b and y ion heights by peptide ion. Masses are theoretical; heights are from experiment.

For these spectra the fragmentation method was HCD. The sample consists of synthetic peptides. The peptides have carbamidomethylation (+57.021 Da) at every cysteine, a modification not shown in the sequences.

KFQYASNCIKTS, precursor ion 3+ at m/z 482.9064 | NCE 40
(106.050, 100) = y1
(202.618, 2) = b3²⁺
(207.098, 22) = y2
(276.171, 28) = b2
(304.657, 5) = y5²⁺
(335.193, 93) = y3
(404.229, 87) = b3
(448.277, 22) = y4
(567.293, 73) = b4
(608.307, 17) = y5
(638.330, 21) = b5
(722.350, 7) = y6
(725.362, 8) = b6
(809.382, 6) = y7
(839.405, 6) = b7
(999.435, 2) = b8

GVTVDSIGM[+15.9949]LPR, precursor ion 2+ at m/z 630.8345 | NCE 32
(157.097, 23) = b2
(175.119, 13) = y1
(258.145, 41) = b3
(272.172, 22) = y2
(357.213, 2) = b4
(385.256, 8) = y3
(472.240, 2) = b5
(532.291, 7) = y4
(559.272, 2) = b6
(589.313, 70) = y5
(702.397, 20) = y6
(789.429, 47) = y7
(904.456, 100) = y8
(1003.524, 22) = y9
(1104.572, 13) = y10

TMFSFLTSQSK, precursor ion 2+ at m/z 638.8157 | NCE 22
(147.113, 2) = y1
(233.095, 55) = b2
(234.145, 5) = y2
(362.203, 3) = y3
(380.164, 15) = b3
(405.721, 1) = y7²⁺
(449.235, 11) = y4
(449.237, 11) = y8²⁺
(467.196, 6) = b4
(522.772, 22) = y9²⁺
(550.283, 22) = y5
(588.292, 5) = y10²⁺
(614.264, 3) = b5
(663.367, 24) = y6
(727.348, 5) = b6
(810.436, 25) = y7
(828.396, 3) = b7
(897.468, 45) = y8
(1044.536, 100) = y9
(1130.519, 1) = b10
(1175.577, 1) = y10

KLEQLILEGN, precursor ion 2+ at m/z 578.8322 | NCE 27
(133.061, 58) = y1
(190.082, 65) = y2
(242.186, 4) = b2
(306.689, 1) = b5²⁺
(319.125, 34) = y3
(363.231, 14) = b6²⁺
(371.229, 8) = b3
(419.773, 11) = b7²⁺
(432.209, 45) = y4
(484.295, 14) = b8²⁺
(499.287, 7) = b4
(512.805, 4) = b9²⁺
(545.293, 10) = y5
(612.372, 33) = b5
(658.377, 2) = y6
(725.456, 100) = b6
(786.436, 2) = y7
(838.540, 67) = b7
(915.478, 1) = y8
(967.582, 46) = b8
(1024.604, 20) = b9

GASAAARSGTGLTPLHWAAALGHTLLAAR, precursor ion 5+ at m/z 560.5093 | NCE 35
(129.066, 52) = b2
(175.119, 31) = y1
(216.098, 27) = b3
(246.156, 7) = y2
(261.161, 16) = y7³⁺
(287.135, 8) = b4
(293.159, 9) = b7²⁺
(317.193, 25) = y3
(391.238, 28) = y7²⁺
(419.748, 17) = y8²⁺
(430.277, 55) = y4
(476.290, 12) = y9²⁺
(496.613, 38) = y14³⁺
(511.809, 13) = y10²⁺
(543.361, 69) = y5
(547.327, 21) = y11²⁺
(566.658, 39) = y16³⁺
(582.846, 41) = y12²⁺
(585.310, 13) = b7
(644.409, 100) = y6
(672.342, 8) = b8
(675.886, 49) = y13²⁺
(744.415, 39) = y14²⁺
(790.421, 10) = b25³⁺
(814.456, 7) = y24³⁺
(838.489, 40) = y8
(849.484, 16) = y16²⁺
(951.573, 13) = y9
(956.549, 7) = y18²⁺
(1022.611, 7) = y10
(1093.648, 11) = y11
(1164.685, 9) = y12
(1350.764, 5) = y13

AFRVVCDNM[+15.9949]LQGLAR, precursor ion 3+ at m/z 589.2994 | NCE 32
(175.119, 18) = y1
(219.113, 2) = b2
(246.156, 12) = y2
(287.179, 2) = b5²⁺
(359.240, 6) = y3
(367.194, 3) = b6²⁺
(375.214, 8) = b3
(402.723, 3) = y7²⁺
(416.262, 85) = y4
(424.708, 5) = b7²⁺
(474.282, 8) = b4
(481.729, 14) = b8²⁺
(544.320, 100) = y5
(555.247, 36) = b9²⁺
(573.351, 31) = b5
(657.404, 62) = y6
(704.329, 2) = b12²⁺
(733.381, 9) = b6
(804.440, 8) = y7
(848.408, 23) = b7
(918.483, 3) = y8
(962.451, 27) = b8
(1033.510, 3) = y9
(1109.487, 14) = b9
(1222.571, 2) = b10

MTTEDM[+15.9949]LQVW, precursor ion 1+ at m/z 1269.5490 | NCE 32
(205.097, 36) = y1
(233.095, 26) = b2
(304.166, 14) = y2
(334.143, 14) = b3
(463.186, 26) = b4
(578.213, 100) = b5
(725.248, 98) = b6
(838.332, 77) = b7
(966.391, 44) = b8
(1065.459, 20) = b9